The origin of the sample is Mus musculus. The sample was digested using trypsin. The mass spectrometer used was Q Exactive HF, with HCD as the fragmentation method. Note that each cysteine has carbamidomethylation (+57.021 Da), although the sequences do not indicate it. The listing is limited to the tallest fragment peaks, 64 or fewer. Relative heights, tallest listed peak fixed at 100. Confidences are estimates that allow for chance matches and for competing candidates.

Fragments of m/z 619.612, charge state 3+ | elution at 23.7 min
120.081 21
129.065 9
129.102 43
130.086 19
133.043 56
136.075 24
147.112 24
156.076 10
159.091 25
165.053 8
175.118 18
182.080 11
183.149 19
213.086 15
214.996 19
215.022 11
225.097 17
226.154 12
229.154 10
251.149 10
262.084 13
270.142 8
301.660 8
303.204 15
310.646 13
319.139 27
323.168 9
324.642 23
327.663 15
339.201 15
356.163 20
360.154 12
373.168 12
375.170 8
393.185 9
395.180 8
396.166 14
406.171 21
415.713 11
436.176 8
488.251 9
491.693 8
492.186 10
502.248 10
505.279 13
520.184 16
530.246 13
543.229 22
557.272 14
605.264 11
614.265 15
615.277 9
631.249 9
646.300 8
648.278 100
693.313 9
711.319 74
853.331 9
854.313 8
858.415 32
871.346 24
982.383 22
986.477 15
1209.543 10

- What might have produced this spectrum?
  KPDFCPLQCPAHSHY
Chance of being right: 99%

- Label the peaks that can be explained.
  182.080	y1
319.139	y2
406.171	y3
543.229	y4
614.265	y5
711.319	y6
356.163	y6++
871.346	y7
436.176	y7++
1209.543	y10
226.154	b2
488.251	b4
648.278	b5
324.642	b5++
373.168	b6++
858.415	b7
986.477	b8
693.313	y6-H2O
853.331	y7-H2O
982.383	y8-NH3
491.693	y8-NH3++
323.168	b3-H2O
631.249	b5-NH3
213.086	internal-PD
225.097	internal-HS
339.201	internal-PLQ
360.154	internal-PDF
393.185	internal-PAHS
520.184	internal-PDFC
530.246	internal-PAHSH
120.081	immonium F
133.043	immonium C(cam)
136.075	immonium Y